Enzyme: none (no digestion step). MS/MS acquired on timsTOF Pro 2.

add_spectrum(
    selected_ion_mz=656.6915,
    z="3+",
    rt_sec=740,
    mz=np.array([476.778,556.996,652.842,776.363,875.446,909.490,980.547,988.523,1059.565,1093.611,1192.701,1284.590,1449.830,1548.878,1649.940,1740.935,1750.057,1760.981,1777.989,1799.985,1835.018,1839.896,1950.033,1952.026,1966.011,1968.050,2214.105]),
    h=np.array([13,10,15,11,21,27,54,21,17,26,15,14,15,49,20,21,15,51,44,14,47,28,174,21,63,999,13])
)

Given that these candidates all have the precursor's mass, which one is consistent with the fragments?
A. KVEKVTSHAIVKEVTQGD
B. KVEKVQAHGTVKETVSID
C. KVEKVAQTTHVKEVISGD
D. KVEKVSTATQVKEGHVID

Select A (KVEKVTSHAIVKEVTQGD).

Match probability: 99%
Ions assigned:
y7 776.363
y8 875.446
y9 988.523
y10 1059.565
y16 1740.935
y17 1839.896
b8 909.490
b9 980.547
b10 1093.611
b11 1192.701
b13 1449.830
b14 1548.878
b15 1649.940
b16 1777.989
b17 1835.018
b16-NH3 1760.981
parent 1968.050